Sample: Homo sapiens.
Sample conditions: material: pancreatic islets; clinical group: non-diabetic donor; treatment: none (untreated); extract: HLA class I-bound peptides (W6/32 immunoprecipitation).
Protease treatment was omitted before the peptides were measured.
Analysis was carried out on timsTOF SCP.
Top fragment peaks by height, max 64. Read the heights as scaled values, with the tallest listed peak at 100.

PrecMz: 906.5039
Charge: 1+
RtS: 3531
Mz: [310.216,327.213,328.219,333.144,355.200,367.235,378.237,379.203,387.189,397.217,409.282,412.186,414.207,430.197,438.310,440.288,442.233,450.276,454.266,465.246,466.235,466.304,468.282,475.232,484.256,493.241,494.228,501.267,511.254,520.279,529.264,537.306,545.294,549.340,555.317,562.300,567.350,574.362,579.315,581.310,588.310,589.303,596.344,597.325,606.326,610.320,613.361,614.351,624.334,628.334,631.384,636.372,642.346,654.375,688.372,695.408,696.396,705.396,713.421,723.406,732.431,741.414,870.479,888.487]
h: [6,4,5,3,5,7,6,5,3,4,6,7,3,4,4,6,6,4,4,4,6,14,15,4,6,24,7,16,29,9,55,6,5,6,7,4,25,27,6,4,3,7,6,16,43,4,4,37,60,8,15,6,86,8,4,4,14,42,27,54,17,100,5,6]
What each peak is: 378.24 y3 +LVF, 574.36 y5 +PV, 631.38 y6 +G, 732.43 y7 +T, 333.14 b4, 430.20 b5 +P, 529.26 b6 +V, 642.35 b7 +L, 741.41 b8 +V, 412.19 b5-H2O, 511.25 b6-H2O, 624.33 b7-H2O, 723.41 b8-H2O, 501.27 a6, 614.35 a7, 713.42 a8, 888.49 prec-H2O, 310.22 internal-PVL, 355.20 internal-TGPV, 367.24 internal-GPVL, 409.28 internal-PVLV
Candidates: {"SSTGPVLVF": "99%"}
Mods: none; Chemical formula: C42H67N9O13; Theoretical neutral mass: 905.4858 Da; Mass error: +11.9 ppm; Matched intensity: 61%; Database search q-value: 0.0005; Observed mass: 905.497 Da; Order taken from the database: none